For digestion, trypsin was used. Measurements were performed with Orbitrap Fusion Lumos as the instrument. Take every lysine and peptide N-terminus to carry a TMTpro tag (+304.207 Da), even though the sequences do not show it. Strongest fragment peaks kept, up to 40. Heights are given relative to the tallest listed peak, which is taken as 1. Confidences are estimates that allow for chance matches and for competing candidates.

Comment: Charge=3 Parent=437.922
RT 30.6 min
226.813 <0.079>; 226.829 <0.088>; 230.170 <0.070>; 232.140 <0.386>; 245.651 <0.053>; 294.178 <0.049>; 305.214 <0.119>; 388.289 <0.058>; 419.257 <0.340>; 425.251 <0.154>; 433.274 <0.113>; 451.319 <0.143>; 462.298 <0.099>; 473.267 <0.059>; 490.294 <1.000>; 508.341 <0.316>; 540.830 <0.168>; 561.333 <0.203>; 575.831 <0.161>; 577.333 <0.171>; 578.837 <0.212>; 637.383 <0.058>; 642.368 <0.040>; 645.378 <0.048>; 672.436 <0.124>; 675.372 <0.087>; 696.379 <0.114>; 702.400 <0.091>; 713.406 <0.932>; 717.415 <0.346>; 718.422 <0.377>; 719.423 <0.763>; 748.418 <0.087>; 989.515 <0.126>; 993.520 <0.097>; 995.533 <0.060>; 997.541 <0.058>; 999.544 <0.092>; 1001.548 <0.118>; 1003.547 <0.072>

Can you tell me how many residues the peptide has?
Residues: 7.

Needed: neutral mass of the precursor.
The neutral mass is 1310.744 Da, from (m/z − 1.00728) × 3.

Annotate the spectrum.
451.32 → y1
508.34 → y2
637.38 → y3
419.26 → b1
490.29 → b2
561.33 → b3
675.37 → b4
473.27 → b2-NH3
462.30 → a2
305.21 → intact tag

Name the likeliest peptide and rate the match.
{"NAANEGK": "high"}